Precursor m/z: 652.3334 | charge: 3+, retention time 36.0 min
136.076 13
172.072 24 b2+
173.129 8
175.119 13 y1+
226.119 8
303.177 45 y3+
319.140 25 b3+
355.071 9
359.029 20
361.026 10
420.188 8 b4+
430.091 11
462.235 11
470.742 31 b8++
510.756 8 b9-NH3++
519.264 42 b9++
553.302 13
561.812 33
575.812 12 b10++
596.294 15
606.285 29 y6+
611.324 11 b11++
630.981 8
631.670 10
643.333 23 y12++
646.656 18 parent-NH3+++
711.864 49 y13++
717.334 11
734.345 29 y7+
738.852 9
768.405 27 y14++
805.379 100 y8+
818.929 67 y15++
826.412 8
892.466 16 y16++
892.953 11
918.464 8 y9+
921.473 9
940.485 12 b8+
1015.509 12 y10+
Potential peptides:
1. NGFTLHRNPIAQSTDGAR (0.99)
Mods: none; Elemental formula: C82H131N29O27; Theoretical neutral mass: 1953.9769 Da; Precursor error: +0.7 ppm; Bond coverage: 12 of 17; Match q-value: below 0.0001; From protein: F-box/SPRY domain-containing protein 1 (Fbxo45, Q8K3B1); Residues: 128-145; Precursor neutral mass: 1953.978 Da; Residues the ladder does not order: N1-G2, R7-N8, S13-D15, G16-A17

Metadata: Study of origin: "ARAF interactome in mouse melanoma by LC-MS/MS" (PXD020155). The sample was prepared from Mus musculus. Recorded for this sample: strain: NRAS-mutated mouse melanoma cells; material: cultured melanoma cells; medium: HAM F-12 with 10% fetal bovine serum; extract: anti-ARAF immunoprecipitation, on-bead tryptic digest. The proteins underwent trypsin digestion. Acquisition: HCD on Q Exactive HF-X.